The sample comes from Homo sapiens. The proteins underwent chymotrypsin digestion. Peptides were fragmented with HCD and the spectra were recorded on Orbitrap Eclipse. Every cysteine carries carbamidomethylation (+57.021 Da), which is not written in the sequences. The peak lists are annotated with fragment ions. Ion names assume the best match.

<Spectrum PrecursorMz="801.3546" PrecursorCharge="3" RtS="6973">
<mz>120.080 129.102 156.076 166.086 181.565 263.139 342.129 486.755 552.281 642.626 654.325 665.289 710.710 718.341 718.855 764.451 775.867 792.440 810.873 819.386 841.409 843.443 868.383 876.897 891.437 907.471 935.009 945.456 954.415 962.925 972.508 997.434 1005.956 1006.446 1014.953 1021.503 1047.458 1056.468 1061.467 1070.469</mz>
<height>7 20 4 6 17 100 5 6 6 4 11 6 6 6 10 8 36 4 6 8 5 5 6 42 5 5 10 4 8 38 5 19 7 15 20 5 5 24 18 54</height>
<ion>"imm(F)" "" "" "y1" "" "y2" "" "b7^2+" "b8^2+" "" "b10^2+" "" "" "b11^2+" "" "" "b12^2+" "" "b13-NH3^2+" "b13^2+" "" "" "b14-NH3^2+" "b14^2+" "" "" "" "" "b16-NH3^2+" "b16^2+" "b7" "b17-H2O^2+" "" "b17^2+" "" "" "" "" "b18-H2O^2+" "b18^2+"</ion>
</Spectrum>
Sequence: RRCKLEEMGFQDSDGDSQPF, probability 99%
Formula: C99H152N30O36S2
Precursor mass error: -0.3 ppm
Explained intensity: 69%
Bonds covered: 11 of 19
Source protein: Septin-8 (SEPTIN8, Q92599)
Organism: Homo sapiens